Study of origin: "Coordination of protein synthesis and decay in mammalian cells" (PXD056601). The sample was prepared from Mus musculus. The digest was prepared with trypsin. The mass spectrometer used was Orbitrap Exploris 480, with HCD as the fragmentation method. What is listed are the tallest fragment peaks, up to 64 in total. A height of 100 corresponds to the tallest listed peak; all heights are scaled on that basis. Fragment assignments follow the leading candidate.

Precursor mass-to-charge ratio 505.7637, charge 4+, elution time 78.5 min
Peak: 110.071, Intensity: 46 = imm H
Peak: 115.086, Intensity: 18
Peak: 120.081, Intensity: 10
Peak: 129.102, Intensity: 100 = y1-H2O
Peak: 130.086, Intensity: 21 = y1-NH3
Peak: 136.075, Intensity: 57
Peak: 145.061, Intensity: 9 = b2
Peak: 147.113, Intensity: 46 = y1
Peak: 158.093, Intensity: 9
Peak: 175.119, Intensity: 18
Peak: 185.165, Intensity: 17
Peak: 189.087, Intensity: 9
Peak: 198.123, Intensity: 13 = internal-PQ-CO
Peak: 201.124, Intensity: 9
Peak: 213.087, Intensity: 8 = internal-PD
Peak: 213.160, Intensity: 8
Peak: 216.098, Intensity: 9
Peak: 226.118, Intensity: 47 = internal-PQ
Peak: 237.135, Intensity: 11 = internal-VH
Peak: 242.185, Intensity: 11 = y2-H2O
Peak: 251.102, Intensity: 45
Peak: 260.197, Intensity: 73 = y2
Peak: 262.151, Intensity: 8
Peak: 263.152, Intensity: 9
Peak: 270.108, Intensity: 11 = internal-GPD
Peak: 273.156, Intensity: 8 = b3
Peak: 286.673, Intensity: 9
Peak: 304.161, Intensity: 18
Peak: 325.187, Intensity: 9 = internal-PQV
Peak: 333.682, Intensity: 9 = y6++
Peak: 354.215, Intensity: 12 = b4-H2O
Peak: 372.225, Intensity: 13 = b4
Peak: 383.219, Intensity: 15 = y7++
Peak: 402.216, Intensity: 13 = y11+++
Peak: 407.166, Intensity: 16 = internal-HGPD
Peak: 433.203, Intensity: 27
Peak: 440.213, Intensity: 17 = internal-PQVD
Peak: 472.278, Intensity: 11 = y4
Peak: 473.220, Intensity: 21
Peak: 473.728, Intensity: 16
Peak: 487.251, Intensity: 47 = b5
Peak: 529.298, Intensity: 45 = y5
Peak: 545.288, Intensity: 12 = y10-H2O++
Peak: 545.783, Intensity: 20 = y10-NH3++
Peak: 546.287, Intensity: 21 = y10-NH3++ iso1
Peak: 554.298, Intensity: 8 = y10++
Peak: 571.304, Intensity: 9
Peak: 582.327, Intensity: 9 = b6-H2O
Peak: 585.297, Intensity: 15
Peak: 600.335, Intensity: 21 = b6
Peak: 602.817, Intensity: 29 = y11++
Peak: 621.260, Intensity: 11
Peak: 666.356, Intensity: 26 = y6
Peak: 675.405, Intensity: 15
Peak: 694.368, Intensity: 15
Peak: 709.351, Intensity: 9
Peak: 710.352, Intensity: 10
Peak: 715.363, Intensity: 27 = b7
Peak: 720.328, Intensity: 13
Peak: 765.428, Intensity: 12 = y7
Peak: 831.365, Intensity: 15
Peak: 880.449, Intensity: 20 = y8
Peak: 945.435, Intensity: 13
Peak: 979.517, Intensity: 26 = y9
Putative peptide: GSKVDIDTPQVDVHGPDLK
Probability correct: 99%
PTMs: none; Elemental formula: C87H142N24O31; Precursor error: -0.8 ppm; Intensity explained: 66%; Bonds covered: 16 of 18; Protein match: AHNAK nucleoprotein (Ahnak, E9Q616); Protein positions: 729-747; Taxon: Mus musculus; Precursor neutral mass: 2019.026 Da